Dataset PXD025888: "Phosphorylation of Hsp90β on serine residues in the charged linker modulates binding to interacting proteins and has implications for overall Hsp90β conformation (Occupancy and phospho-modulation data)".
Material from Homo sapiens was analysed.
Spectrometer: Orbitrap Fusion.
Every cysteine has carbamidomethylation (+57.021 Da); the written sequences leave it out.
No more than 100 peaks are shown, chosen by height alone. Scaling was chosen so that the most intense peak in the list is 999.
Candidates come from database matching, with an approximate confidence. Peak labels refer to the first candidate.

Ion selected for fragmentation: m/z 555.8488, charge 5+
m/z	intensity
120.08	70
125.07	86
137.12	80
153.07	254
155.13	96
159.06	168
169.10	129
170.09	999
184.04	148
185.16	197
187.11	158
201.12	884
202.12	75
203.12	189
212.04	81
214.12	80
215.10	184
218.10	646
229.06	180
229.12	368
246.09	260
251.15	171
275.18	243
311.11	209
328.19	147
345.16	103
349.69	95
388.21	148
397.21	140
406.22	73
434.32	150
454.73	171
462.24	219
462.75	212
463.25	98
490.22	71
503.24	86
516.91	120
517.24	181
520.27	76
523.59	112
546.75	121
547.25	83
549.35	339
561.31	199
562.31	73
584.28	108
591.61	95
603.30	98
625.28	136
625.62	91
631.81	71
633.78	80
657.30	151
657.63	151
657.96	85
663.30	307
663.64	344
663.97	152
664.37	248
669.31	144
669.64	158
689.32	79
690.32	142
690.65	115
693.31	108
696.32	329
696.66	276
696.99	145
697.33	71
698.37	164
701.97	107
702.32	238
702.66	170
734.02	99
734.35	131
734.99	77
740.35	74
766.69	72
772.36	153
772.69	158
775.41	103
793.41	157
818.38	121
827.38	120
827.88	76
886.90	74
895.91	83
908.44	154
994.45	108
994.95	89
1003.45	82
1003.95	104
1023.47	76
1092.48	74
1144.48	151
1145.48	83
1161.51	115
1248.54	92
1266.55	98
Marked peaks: 137.12: y1-H2O | 155.13: y1 | 218.10: a2 | 229.06: b2-NH3 | 246.09: b2 | 275.18: y4²⁺ | 328.19: int. VDL | 345.16: b3 | 388.21: y6-H2O²⁺ | 397.21: y6²⁺ | 434.32: y3 | 454.73: y7²⁺ | 490.22: int. NTHH | 503.24: y8-H2O²⁺ | 546.75: y9-H3PO4²⁺ | 547.25: y9-H3PO4²⁺ 13C | 549.35: y4 | 633.78: y11-H3PO4²⁺ | 664.37: y5 | 701.97: y17³⁺ | 734.99: y18³⁺ | 775.41: y6-H2O | 793.41: y6 | 827.38: y14-H3PO4²⁺ | 827.88: y14-H3PO4²⁺ 13C | 895.91: y15-H3PO4²⁺ | 908.44: y7 | 1003.45: y17-H3PO4²⁺ | 1003.95: y17-H3PO4²⁺ 13C | 1023.47: y8 | 1266.55: y11-H3PO4
Interpretation: NMVDLVNTHHLHSSS[Phospho]DDEDDR[Label:13C(6)15N(4)]LK[Label:13C(6)15N(2)], moderate, 80%; NMVDLVNTHHLHSS[Phospho]SDDEDDR[Label:13C(6)15N(4)]LK[Label:13C(6)15N(2)], very low, 10%; NMVDLVNTHHLHS[Phospho]SSDDEDDR[Label:13C(6)15N(4)]LK[Label:13C(6)15N(2)], very low, 5%
Organism: Homo sapiens
Measured neutral mass: 2774.208 Da